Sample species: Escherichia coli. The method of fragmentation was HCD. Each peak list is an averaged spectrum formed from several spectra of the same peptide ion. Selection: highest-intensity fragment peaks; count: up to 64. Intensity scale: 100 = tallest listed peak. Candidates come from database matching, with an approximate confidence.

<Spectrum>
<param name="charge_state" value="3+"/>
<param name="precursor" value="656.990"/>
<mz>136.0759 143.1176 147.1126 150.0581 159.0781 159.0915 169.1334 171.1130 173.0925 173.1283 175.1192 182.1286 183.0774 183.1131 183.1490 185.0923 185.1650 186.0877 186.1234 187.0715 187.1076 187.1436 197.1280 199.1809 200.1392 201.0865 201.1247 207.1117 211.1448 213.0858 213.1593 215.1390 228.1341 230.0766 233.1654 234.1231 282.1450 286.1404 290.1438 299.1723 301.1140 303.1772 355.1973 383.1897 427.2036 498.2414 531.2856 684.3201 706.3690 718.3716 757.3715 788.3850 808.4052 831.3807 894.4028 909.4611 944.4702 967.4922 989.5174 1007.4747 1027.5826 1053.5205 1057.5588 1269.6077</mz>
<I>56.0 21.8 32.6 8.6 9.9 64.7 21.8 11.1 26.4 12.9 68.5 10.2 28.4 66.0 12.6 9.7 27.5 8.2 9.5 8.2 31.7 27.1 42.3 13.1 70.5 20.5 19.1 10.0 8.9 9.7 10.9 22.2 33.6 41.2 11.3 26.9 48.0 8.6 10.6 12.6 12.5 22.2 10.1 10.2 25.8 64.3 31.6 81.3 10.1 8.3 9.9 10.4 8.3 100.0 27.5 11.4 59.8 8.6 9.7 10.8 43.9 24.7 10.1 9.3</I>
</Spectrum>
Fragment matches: 175.1192: y1; 290.1438: y2; 427.2036: y3; 498.2414: y4; 684.3201: y5; 831.3807: y6; 944.4702: y7; 1057.5588: y8; 228.1341: b2; 299.1723: b3; 282.1450: b3-NH3; 894.4028: b10-H2O; 1007.4747: b11-H2O; 200.1392: a2; 143.1176: int(VA-CO); 159.0781: int(TG); 171.1130: int(VA); 173.0925: int(AT); 185.0923: int(PD-CO); 213.0858: int(PD); 230.0766: int(GDG); 383.1897: int(GPDI); 159.0915: W immonium
Best hit: QVAATGDGPDIIFWAHDR, probability 99%
PTMs: none | Formula: C88H129N25O27 | Monoisotopic mass: 1967.9490 Da | Explained intensity: 51% | Cleavages seen: 10 of 17 | Order taken from the database: Q1-V2, A4-D10